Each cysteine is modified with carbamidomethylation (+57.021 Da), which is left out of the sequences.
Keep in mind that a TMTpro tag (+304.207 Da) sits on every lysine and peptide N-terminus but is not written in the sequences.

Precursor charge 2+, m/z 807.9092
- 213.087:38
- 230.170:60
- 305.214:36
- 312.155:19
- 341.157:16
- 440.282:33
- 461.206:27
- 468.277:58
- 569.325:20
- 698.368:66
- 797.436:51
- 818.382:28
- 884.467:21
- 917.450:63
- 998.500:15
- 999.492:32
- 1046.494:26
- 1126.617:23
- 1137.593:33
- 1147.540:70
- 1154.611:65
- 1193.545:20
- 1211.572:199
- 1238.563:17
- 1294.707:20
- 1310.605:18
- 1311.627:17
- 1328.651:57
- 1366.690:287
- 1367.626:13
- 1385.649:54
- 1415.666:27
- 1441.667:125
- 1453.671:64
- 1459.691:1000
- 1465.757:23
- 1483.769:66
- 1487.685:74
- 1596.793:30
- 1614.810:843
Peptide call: YTEVSNRPDVM, probability 99%
Mods: only the fixed ones; Molecular formula: C63[13C]7H112N16[15N]2O23S; Matched intensity: 48%; Cleavages seen: 8 of 10; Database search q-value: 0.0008; Peptide ends: one end was not made by the enzyme; Order taken from the database: N6-R7, P8-D9
Peak identities:
tag ion	305.214
internal-PDV	312.155
a1	440.282
y4	461.206
b1	468.277
b2	569.325
b3	698.368
b4	797.436
y7	818.382
b5	884.467
y8	917.450
y9	1046.494
a7	1126.617
b7-NH3	1137.593
y10	1147.540
b7	1154.611
b9	1366.690
b10	1465.757
parent	1614.810

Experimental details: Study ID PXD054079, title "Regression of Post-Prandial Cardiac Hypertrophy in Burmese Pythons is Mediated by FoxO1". The sample was taken from Python bivittatus. Sample details: material: heart ventricle tissue; mixed: pooled feeding timepoints (TMT multiplex). Digest: trypsin. Data were collected on Q Exactive HF-X. Note that fragments of known charge are reported as if singly charged.